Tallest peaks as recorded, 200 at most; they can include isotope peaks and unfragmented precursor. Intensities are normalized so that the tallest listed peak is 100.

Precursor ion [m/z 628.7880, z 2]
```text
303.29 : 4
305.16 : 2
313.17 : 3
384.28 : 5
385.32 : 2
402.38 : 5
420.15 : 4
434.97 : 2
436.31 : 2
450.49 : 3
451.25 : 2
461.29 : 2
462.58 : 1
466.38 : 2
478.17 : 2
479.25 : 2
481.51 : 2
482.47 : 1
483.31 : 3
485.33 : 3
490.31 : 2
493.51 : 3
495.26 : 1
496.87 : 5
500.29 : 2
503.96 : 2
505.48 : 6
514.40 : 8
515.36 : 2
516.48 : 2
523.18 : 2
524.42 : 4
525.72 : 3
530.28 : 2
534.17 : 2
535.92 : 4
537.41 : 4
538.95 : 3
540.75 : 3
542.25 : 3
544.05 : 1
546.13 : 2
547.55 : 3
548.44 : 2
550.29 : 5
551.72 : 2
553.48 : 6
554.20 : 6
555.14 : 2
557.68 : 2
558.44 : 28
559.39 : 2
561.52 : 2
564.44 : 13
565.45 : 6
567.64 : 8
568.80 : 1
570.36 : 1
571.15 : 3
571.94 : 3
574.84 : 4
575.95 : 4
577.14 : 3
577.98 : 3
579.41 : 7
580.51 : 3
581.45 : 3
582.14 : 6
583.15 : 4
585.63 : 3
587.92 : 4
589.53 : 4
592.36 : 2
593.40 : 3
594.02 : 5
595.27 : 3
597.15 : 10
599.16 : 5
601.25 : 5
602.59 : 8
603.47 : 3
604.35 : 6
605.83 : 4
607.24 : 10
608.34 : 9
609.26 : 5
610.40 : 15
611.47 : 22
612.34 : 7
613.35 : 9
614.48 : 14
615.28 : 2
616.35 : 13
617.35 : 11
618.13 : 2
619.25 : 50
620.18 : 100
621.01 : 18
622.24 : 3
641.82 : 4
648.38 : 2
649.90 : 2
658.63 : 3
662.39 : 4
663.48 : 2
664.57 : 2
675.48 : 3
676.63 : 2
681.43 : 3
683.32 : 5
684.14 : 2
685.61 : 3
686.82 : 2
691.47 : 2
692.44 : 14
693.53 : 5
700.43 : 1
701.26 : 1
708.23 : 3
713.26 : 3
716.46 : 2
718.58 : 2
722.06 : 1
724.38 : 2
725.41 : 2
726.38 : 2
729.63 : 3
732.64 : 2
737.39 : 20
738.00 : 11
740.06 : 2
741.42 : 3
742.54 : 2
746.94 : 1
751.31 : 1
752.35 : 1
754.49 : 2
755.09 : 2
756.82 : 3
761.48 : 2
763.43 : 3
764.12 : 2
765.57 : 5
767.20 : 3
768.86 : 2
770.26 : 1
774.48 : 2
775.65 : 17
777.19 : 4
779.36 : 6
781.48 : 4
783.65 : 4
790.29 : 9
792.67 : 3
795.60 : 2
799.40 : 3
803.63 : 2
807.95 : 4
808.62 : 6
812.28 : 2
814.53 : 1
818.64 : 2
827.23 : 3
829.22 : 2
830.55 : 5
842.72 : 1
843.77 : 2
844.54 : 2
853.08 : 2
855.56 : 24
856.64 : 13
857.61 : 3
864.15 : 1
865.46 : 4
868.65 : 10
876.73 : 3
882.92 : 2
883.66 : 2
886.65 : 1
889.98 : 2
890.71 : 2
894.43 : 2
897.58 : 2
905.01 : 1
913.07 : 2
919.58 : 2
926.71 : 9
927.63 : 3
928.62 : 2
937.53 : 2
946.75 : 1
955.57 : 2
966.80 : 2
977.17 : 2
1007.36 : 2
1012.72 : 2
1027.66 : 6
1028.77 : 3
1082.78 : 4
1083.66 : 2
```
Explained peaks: y4 = 564.44, y5 +Q = 692.44, y6 +Y = 855.56, y7 +A = 926.71, y8 +T = 1027.66, b4 = 402.38, b4-H2O = 384.28, b7-NH3 = 790.29, prec-H2O(2+) = 620.18, y6 M+1 = 856.64, y7 M+1 = 927.63, y8 M+1 = 1028.77
Candidate: NDTAYQNFQR - confident
Mods: none | Mass error: +2.6 ppm | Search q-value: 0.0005 | Measured neutral mass: 1255.561 Da | Order not fixed by the main ion series: N1-D2, N7-R10

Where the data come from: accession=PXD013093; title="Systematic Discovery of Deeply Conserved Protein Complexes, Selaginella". Organism(s): Selaginella moellendorffii. Recorded for this sample: run type: fraction series; material: green tissue; extract: native protein extract, size exclusion chromatography; fraction: SEC fraction 06. Digestion was done with trypsin. Instrument used: Orbitrap Fusion Lumos. MS2 resolution: low (0.5 m/z tolerance).